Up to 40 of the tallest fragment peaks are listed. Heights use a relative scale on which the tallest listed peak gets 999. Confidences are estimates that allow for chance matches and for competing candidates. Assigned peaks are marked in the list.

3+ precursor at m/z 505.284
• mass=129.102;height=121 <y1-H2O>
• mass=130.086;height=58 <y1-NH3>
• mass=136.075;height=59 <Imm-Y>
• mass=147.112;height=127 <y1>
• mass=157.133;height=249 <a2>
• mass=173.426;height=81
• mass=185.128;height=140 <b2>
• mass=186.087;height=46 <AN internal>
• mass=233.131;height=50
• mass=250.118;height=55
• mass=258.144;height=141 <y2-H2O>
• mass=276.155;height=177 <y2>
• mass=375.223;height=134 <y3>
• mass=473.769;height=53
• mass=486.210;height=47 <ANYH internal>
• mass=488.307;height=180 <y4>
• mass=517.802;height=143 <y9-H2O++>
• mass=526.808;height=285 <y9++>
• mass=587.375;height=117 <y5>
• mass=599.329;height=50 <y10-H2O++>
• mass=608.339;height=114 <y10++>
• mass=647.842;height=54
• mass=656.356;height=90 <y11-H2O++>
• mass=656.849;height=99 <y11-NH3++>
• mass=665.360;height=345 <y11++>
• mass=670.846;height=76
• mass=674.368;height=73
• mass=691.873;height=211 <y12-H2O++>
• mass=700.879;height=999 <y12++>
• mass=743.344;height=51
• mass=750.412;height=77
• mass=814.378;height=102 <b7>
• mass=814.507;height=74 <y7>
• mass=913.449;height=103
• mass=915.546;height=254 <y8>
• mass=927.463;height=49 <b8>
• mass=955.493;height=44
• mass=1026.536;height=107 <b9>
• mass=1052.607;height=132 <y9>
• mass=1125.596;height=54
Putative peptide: IANYHTNIVLVEK (firm)
Matched intensity: 86%
Bonds covered: 12 of 12
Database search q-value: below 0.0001
Species: Enterocloster citroniae
Observed mass: 1512.830 Da

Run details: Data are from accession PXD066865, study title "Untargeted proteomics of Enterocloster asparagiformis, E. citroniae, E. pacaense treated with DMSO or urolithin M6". The sample: material: cell lysate; treatment: vehicle (DMSO); time: 4 h. The digestion used trypsin. Mass spectrometer: Orbitrap Fusion.